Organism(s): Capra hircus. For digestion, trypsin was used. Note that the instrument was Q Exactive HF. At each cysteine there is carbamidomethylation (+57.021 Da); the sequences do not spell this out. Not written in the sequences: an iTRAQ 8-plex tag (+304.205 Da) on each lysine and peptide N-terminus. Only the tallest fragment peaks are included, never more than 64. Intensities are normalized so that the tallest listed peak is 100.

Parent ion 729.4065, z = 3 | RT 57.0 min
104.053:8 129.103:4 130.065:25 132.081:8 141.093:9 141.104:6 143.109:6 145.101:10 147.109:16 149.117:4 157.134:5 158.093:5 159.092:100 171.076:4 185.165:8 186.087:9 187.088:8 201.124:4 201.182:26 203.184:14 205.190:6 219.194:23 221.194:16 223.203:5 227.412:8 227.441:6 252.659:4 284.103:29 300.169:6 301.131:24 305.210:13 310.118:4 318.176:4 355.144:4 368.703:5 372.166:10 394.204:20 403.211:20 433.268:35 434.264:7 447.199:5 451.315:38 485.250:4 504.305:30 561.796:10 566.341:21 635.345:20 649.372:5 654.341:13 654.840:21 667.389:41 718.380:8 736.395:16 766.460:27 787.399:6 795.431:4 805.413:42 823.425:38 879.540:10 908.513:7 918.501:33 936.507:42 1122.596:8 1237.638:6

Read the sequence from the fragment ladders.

In neutral form, the 3+ precursor at m/z 729.4065 has a mass of 2185.198 Da.

y series, read from the C-terminus, beginning at water plus a proton (19.018):
y1 451.315: +432.297 = K(+304.21)
y2 566.341: +115.026 = D
y3 667.389: +101.048 = T
y4 766.460: +99.071 = V
y5 879.540: +113.080 = L/I
The whole peptide (MH+) lies 1306.66 above the last y ion, matching a gap that this step does not resolve

b series, read from the N-terminus, starting from a proton (1.007):
b1 433.268: +432.261 = Q with the terminal +304.21
b2 504.305: +71.037 = A
b3 635.345: +131.040 = M
b4 736.395: +101.050 = T
b5 823.425: +87.030 = S
b6 936.507: +113.082 = L/I

From b 936.507, y 879.540 and the neutral mass: 371.17 = a gap that this step does not resolve

Reading, N- to C-terminus: QAMTSL(371.17 Da)LVTDK (unresolved stretches are given as masses). L = Leu or Ile.

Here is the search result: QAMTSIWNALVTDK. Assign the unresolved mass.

371.17 Da is WNA, whose residues add up to 371.159.
The whole peptide comes to 2185.203 Da, against 2185.198 measured.

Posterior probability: 99%
What each peak is: y1 at 451.315; y2 at 566.341; y3 at 667.389; y4 at 766.460; y5 at 879.540; b1 at 433.268; b2 at 504.305; b3 at 635.345; b4 at 736.395; b5 at 823.425; b6 at 936.507; b4-H2O at 718.380; b5-H2O at 805.413; b6-H2O at 918.501; a5 at 795.431; a6 at 908.513; NA-CO internal at 158.093; NA internal at 186.087; SI internal at 201.124; IW internal at 300.169; WNA internal at 372.166; IWNA internal at 485.250; imm. M at 104.053; imm. W at 159.092; cleaved tag at 305.210